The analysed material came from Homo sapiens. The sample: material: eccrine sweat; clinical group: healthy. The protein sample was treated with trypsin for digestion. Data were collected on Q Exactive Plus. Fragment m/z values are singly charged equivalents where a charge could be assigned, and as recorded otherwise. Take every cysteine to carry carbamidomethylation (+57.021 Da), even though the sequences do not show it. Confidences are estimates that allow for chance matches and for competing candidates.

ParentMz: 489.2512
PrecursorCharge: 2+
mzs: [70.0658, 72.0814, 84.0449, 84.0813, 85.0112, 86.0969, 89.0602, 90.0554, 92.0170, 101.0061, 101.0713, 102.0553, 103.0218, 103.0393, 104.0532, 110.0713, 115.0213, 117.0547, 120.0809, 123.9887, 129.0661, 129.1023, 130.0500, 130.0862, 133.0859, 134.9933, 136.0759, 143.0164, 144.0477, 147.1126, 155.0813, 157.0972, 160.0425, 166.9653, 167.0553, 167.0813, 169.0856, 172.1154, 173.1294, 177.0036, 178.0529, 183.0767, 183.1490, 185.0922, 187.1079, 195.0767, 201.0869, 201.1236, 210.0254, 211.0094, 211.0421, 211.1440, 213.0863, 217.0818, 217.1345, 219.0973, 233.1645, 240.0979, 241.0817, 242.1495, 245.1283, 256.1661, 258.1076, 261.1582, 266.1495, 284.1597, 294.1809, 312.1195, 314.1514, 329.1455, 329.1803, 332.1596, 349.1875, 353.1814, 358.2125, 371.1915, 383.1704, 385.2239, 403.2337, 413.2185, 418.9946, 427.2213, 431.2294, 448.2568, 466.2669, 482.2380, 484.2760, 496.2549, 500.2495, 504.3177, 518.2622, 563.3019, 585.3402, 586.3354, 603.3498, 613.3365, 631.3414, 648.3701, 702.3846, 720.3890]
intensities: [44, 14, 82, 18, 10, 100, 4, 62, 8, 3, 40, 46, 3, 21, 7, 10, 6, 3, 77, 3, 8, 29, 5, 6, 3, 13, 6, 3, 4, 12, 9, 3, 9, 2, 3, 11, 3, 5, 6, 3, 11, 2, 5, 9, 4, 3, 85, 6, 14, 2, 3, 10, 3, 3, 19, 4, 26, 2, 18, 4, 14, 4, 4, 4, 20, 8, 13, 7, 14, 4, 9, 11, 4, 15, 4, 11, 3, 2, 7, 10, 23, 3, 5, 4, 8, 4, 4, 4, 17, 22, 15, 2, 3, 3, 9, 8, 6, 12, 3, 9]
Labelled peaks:
y1 +A 90.0554
y2 +E 219.0973
b2 +FP 245.1283
b3 +S 332.1596
b4 +V 431.2294
b5 +S 518.2622
b6 +L 631.3414
y2-18 201.0869
y3-18 329.1455
b3-18 314.1514
b4-18 413.2185
b5-18 500.2495
b6-18 613.3365
a2 217.1345
a4 403.2337
a6 603.3498
internal PSV-18 266.1495
internal PSV 284.1597
internal SLQ 329.1803
internal LQE-18 353.1814
internal LQE 371.1915
internal PSVSL 484.2760
P immonium 70.0658
V immonium 72.0814
E-18 immonium 84.0449
L/I immonium 86.0969
Q immonium 101.0713
E immonium 102.0553
F immonium 120.0809
Assignment: FPSVSLQEA
Estimated confidence: 99%
Not ruled out: none close
Chemical formula: C44H68N10O15
Theoretical neutral mass: 976.4866 Da
Precursor error: +1.3 ppm
Explained intensity: 60%
Backbone bonds with an ion: 7 of 8
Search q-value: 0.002
From protein: Proline-rich protein 4 (PRR4, Q16378)
Residues: 107-115
Protein's organism: Homo sapiens
Measured neutral mass: 976.488 Da
Peptide ends: one end was not made by the enzyme